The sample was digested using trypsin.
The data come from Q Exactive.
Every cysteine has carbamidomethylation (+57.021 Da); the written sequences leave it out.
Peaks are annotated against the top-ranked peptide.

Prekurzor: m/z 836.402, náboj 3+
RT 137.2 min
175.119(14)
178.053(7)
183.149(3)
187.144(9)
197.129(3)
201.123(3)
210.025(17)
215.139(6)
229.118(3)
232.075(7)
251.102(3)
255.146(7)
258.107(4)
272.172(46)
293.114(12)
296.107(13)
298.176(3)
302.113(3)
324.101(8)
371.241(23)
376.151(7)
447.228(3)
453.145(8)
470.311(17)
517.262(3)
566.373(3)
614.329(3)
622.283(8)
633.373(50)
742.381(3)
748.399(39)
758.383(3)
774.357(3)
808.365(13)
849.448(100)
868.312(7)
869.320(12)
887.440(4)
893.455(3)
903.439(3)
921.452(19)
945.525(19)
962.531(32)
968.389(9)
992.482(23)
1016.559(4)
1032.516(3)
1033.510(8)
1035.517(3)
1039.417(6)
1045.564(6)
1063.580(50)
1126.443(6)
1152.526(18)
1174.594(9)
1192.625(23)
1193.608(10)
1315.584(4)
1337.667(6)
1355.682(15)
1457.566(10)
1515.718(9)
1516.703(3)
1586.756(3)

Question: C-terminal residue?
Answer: Arginine [R].

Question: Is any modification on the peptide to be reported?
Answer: None.

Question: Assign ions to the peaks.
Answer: 175.119 = y1+ +R | 272.172 = y2+ +P | 371.241 = y3+ +V | 470.311 = y4+ +V | 633.373 = y5+ +Y | 748.399 = y6+ +D | 849.448 = y7+ +T | 962.531 = y8+ +L | 1063.580 = y9+ +T | 1192.625 = y10+ +E | 1355.682 = y11+ +Y | 1515.718 = y12+ +C | 1586.756 = y13+ +A | 251.102 = b2+ +YS | 622.283 = b5+ +QKD | 808.365 = b6+ +W | 921.452 = b7+ +L | 992.482 = b8+ +A | 1152.526 = b9+ +C | 1315.584 = b10+ +Y | 255.146 = y2-NH3+ | 1045.564 = y9-H2O+ | 1337.667 = y11-H2O+ | 903.439 = b7-H2O+ | 893.455 = a7+ | 187.144 = internal TL-CO | 197.129 = internal VP | 215.139 = internal TL | 232.075 = internal AC | 293.114 = internal YE | 296.107 = internal CY-CO | 302.113 = internal DW | 324.101 = internal CY | 453.145 = internal CYE

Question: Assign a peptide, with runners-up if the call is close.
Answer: YSQKDWLACYETLTDYVVPR (0.99)

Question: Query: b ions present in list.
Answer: b2, b5, b6, b7, b8, b9 and b10.